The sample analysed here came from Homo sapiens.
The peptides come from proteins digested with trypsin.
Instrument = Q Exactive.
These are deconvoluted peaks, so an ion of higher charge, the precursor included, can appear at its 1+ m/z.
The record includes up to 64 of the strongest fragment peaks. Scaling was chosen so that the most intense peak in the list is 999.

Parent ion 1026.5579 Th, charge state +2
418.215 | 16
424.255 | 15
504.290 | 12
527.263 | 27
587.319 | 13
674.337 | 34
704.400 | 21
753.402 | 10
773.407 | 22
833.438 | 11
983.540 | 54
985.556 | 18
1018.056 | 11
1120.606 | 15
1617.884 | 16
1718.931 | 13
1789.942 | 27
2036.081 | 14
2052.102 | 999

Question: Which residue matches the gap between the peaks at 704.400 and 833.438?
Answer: Peak-to-peak difference 129.038; matches glutamate (E), residue mass 129.043.

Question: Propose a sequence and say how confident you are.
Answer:
- YVATLGVEVHPLVFHTNR - firm

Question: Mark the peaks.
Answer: [(2052.102, "parent"), (983.540, "y8"), (674.337, "y5"), (1789.942, "y16"), (527.263, "y4"), (773.407, "y6"), (704.400, "b7"), (1617.884, "y14"), (1120.606, "y9"), (1718.931, "y15"), (587.319, "b6-H2O"), (1018.056, "parent-NH3(2+)"), (833.438, "b8")]

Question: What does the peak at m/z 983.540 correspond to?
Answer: Identity of m/z 983.540: y8 - the last 8 residues (PLVFHTNR), charge 1+.